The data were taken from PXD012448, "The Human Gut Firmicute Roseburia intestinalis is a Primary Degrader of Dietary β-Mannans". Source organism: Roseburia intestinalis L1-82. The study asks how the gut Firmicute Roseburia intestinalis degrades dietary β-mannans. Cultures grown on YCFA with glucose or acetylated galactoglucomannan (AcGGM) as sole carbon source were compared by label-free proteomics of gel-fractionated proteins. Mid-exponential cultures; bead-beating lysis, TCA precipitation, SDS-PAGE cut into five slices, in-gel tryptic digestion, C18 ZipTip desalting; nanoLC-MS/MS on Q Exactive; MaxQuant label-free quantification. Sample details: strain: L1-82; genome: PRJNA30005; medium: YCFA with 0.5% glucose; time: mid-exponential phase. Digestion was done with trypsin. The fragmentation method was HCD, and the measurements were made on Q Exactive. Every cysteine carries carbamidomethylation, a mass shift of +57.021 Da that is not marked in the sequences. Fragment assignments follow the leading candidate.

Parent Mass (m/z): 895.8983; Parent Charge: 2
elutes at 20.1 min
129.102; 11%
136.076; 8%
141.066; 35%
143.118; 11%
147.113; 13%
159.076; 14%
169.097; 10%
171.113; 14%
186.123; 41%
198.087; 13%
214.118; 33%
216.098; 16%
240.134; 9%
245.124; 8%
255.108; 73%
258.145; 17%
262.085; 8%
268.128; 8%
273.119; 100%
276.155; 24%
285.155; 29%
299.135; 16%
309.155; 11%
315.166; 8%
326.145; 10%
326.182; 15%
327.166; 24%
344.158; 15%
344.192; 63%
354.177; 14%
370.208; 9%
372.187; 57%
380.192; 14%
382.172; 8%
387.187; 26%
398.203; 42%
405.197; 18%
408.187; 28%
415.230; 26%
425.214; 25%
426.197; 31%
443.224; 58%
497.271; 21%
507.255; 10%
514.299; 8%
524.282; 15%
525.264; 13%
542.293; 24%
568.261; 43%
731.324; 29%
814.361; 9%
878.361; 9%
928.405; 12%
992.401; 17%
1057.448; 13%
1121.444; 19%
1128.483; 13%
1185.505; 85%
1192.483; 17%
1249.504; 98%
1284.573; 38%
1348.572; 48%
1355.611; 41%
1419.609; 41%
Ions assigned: 273.119: b3, 1249.504: y10, 1185.505: y10-CH4SO, 255.108: b3-H2O, 344.192: a4, 443.224: b5, 372.187: b4, 1348.572: y11, 568.261: y4, 186.123: int(NV-CO), 1355.611: y12-CH4SO, 1419.609: y12, 1284.573: y11-CH4SO, 141.066: b2-H2O, 214.118: int(NV), 426.197: b5-NH3, 285.155: int(NVA), 731.324: y5, 387.187: y3-H2O, 415.230: a5, 425.214: b5-H2O, 542.293: b6, 276.155: y2, 1121.444: y8, 405.197: y3, 992.401: y7, 1192.483: y9, 258.145: y2-H2O, 216.098: int(TN), 524.282: b6-H2O, 159.076: b2, 171.113: int(VA), 354.177: b4-H2O, 1128.483: y9-CH4SO, 147.113: y1, 525.264: b6-NH3, 1057.448: y8-CH4SO, 198.087: int(TN-H2O), 928.405: y7-CH4SO, 129.102: y1-H2O, 143.118: int(VA-CO), 878.361: y6, 814.361: y6-CH4SO, 315.166: int(TNV), 514.299: a6, 262.085: int(NM(+15.99)), 136.076: imm(Y), 245.124: a3
Top hit: GTNVAVGAENM(+15.99)YYEEK
ID confidence: very strong, 99%
Close rivals: -
Elemental formula: C76H115N19O29S
Precursor error: -0.5 ppm
Share of listed intensity explained: 85%
Backbone bonds with an ion: 14 of 15
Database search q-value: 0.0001
From protein: Triosephosphate isomerase (tpiA, C7GDN1)
Organism: Roseburia intestinalis
Measured neutral mass: 1789.782 Da
Residues whose order the peaks leave open: G1-T2